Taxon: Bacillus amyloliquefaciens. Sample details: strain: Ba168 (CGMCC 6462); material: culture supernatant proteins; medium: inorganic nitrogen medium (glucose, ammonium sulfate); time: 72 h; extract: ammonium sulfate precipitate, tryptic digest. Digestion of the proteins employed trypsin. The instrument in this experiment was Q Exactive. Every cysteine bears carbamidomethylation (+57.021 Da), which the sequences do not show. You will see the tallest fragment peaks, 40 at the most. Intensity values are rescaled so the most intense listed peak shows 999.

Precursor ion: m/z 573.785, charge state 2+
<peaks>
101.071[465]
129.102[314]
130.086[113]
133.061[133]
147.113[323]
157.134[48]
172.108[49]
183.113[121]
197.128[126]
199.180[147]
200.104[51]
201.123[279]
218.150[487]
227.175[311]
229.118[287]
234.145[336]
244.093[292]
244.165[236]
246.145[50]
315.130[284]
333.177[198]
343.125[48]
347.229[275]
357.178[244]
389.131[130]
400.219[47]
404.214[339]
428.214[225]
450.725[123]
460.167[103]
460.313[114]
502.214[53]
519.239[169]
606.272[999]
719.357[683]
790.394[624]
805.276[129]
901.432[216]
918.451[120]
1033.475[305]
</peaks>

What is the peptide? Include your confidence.
IDQAISDADAK (prob. 99%)

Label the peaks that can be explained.
m/z 606.272: y6
m/z 719.357: y7
m/z 790.394: y8
m/z 218.150: y2
m/z 101.071: imm(Q)
m/z 404.214: y4
m/z 147.113: y1
m/z 129.102: y1-H2O
m/z 1033.475: y10
m/z 244.093: int(DQ)
m/z 229.118: b2
m/z 315.130: int(DQA)
m/z 201.123: a2
m/z 357.178: b3
m/z 428.214: b4
m/z 901.432: y9-NH3
m/z 333.177: y3
m/z 519.239: y5
m/z 389.131: int(SDAD)
m/z 450.725: y9-H2O++
m/z 918.451: y9
m/z 130.086: y1-NH3
m/z 502.214: y5-NH3
m/z 200.104: int(QA)
m/z 172.108: int(QA-CO)
m/z 400.219: a4

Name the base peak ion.
Identity of m/z 606.272: y6 - the last 6 residues (SDADAK), charge 1+.